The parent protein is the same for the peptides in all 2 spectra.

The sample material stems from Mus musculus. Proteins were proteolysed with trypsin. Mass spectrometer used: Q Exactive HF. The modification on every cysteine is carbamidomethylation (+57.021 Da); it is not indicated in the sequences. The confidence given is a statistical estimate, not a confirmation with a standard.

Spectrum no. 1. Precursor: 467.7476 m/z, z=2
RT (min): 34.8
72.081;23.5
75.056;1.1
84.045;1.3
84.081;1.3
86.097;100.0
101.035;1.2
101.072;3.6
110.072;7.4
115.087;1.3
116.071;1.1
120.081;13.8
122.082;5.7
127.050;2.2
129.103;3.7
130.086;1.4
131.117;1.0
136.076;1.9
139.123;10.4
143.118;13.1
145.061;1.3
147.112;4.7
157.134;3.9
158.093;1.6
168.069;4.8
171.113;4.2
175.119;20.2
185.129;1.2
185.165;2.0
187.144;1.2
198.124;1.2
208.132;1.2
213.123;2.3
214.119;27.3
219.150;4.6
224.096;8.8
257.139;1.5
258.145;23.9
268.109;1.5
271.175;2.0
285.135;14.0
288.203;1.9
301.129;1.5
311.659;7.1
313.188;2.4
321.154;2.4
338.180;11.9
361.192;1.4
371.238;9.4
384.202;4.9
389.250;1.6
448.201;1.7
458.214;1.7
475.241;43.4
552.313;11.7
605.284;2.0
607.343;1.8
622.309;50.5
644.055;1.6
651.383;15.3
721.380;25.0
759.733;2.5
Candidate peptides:
#1 [+43.0058]-GIVFHYR, 0.85
#2 other, 0.15
Ion assignments:
86.097,imm L/I
622.309,y_4+
475.241,y_3+
214.119,b_2+
721.380,y_5+
72.081,imm V
175.119,y_1+
285.135,FH internal
120.081,imm F
338.180,y_2+
110.072,imm H
311.659,y_4++
384.202,VFH internal
321.154,y_2-NH3+
313.188,b_3+
605.284,y_4-NH3+
136.076,imm Y
448.201,FHY internal
458.214,y_3-NH3+
158.093,y_1-NH3+
301.129,HY internal
257.139,FH-CO internal
361.192,y_5++
101.035,b_1+

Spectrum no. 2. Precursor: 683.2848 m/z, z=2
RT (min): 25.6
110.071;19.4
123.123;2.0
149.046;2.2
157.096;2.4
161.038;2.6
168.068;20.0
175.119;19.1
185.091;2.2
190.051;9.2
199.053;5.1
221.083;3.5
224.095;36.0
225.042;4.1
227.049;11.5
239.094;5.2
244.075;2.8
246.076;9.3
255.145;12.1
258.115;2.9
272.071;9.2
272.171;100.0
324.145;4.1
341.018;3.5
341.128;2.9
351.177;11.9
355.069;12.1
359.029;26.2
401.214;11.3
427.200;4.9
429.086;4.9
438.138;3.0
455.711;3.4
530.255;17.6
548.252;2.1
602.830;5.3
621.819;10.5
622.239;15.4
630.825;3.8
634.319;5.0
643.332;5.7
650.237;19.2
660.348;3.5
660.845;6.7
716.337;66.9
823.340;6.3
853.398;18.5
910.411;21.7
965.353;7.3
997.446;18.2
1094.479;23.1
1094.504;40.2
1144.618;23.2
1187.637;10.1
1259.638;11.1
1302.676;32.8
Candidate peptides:
#1 CQ[-17.0265]PSGHWEEPR, 0.90
Ion assignments:
272.171,y_2+
716.337,y_5+
1094.504,y_9+
910.411,y_7+
110.071,imm H
650.237,b_6+
175.119,y_1+
853.398,y_6+
997.446,y_8+
530.255,y_4+
622.239,a_6+
255.145,y_2-NH3+
401.214,y_3+
272.071,b_2+
965.353,b_8+
427.200,y_6++
324.145,HW internal
455.711,y_7++
438.138,b_4-H2O+
341.128,a_3+
244.075,a_2+
157.096,PS-CO internal
185.091,PS internal

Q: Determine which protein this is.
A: Aggrecan core protein (Acan, Q61282).